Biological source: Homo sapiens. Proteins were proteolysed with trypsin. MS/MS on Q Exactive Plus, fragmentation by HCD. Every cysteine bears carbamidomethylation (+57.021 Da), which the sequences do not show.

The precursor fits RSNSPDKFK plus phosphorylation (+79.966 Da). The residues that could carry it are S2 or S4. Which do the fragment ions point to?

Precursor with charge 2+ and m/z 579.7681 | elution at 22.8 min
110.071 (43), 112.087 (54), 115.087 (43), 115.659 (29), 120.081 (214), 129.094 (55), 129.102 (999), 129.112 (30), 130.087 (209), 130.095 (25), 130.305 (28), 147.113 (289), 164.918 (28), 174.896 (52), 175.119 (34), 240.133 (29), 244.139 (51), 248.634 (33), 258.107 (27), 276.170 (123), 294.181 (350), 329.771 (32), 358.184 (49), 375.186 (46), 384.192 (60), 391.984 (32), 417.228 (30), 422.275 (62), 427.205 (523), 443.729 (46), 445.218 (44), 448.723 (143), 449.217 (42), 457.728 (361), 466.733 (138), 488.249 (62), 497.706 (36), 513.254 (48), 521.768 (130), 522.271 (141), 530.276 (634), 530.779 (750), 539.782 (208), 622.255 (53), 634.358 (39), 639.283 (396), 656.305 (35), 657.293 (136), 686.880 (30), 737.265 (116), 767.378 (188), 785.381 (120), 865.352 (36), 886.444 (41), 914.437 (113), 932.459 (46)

Assigned site S4: RSNS[Phospho]PDKFK. What is seen for b2 at 244.139 and b3 at 358.184 fits S4 and does not fit S2.

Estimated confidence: 99%
Assigned peaks:
- R-NH3 immonium, 112.087
- F immonium, 120.081
- y1-H2O, 129.102
- a1, 129.112
- y1-NH3, 130.087
- y1, 147.113
- b2, 244.139
- y2-H2O, 276.170
- y2, 294.181
- b3, 358.184
- b7-H3PO4^2, 384.192
- y3, 422.275
- b4-H3PO4, 427.205
- b8-H3PO4^2, 457.728
- PDKF internal, 488.249
- b8-H2O^2, 497.706
- precursor-H3PO4^2, 530.779
- y5, 634.358
- b6-H3PO4, 639.283
- b6, 737.265
- b7-H3PO4, 767.378
- b7, 865.352
- b8-H3PO4, 914.437